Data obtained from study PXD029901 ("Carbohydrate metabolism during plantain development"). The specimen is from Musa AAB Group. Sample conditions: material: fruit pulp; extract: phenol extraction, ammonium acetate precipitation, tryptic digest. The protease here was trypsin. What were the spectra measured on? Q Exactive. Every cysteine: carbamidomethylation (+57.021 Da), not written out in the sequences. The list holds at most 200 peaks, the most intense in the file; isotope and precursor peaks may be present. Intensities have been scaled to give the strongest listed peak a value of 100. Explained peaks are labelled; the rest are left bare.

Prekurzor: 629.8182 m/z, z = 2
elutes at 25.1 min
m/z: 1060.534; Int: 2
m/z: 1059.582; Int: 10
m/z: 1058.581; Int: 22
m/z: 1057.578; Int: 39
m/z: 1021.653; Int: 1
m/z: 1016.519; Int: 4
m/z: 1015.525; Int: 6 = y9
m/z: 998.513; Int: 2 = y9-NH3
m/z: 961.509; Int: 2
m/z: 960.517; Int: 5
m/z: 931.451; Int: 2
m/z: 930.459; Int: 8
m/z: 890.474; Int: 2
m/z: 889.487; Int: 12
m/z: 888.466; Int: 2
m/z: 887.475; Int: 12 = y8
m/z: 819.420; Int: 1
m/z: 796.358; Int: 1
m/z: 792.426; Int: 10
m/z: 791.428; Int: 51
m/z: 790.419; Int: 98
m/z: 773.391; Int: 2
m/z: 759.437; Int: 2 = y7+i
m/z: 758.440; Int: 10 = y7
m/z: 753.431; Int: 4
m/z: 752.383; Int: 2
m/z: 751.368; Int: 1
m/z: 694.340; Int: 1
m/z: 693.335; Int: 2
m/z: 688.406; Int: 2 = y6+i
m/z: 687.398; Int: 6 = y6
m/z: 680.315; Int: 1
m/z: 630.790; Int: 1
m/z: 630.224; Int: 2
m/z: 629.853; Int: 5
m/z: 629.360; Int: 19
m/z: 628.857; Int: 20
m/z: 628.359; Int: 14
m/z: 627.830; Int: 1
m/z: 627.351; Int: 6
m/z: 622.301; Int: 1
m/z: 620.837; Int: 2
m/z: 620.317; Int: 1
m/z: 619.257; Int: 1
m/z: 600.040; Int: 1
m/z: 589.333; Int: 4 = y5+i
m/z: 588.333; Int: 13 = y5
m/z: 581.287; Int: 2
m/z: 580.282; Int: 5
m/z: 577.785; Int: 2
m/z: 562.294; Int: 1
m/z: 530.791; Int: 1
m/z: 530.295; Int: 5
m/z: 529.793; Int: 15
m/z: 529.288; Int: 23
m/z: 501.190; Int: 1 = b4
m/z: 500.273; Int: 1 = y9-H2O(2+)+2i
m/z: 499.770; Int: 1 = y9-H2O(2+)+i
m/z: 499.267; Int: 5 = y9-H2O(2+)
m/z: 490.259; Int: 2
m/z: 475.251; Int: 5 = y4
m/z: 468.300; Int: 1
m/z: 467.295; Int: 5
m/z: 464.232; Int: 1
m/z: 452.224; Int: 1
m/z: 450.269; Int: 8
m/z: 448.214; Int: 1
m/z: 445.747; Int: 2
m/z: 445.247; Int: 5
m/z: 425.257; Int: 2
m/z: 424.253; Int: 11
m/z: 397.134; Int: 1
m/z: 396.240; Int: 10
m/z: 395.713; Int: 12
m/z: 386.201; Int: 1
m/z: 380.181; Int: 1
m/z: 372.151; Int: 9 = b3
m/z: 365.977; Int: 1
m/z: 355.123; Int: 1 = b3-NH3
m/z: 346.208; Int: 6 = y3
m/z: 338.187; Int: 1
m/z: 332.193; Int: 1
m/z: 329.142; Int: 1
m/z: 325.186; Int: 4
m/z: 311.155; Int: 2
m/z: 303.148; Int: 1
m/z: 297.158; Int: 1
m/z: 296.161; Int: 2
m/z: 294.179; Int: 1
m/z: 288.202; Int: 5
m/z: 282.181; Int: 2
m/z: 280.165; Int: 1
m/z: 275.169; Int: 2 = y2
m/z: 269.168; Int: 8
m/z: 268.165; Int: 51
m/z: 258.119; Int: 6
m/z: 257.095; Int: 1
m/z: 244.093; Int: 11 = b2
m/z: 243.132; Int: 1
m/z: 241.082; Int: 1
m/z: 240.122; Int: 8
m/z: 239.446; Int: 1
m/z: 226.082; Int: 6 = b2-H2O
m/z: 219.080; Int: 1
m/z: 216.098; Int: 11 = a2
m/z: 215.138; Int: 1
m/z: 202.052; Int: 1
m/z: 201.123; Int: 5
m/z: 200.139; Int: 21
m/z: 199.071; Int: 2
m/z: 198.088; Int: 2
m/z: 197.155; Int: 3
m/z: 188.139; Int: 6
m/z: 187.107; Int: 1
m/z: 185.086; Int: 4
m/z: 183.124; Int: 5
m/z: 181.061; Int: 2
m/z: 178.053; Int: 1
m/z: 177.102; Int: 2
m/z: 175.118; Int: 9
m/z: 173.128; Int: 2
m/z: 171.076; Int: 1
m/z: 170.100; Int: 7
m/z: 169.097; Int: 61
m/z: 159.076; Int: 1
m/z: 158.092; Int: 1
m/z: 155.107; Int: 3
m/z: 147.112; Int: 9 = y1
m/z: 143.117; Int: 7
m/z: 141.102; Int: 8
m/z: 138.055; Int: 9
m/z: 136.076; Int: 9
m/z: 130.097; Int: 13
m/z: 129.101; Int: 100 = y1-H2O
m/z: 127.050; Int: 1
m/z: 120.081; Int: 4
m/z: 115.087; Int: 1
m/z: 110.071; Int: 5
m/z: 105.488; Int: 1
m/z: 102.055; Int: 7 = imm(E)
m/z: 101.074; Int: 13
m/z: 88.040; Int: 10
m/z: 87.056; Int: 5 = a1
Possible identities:
1. NEQEAVLEAQK (90%)
Mods: none; Calculated monoisotopic mass: 1257.6201 Da; Error: +1.4 ppm; Matched intensity: 23%; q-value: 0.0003; Neutral mass: 1257.622 Da; Order taken from the database: N1-E2
Another precursor seems to contribute: AKPAVPLGANYR, 2+, precursor 628.86. Ions: 175.12 y1, 200.14 b2, 452.22 y3, 467.30 b5, 580.28 y5, 790.42 y7, 889.49 y8, 1057.58 y10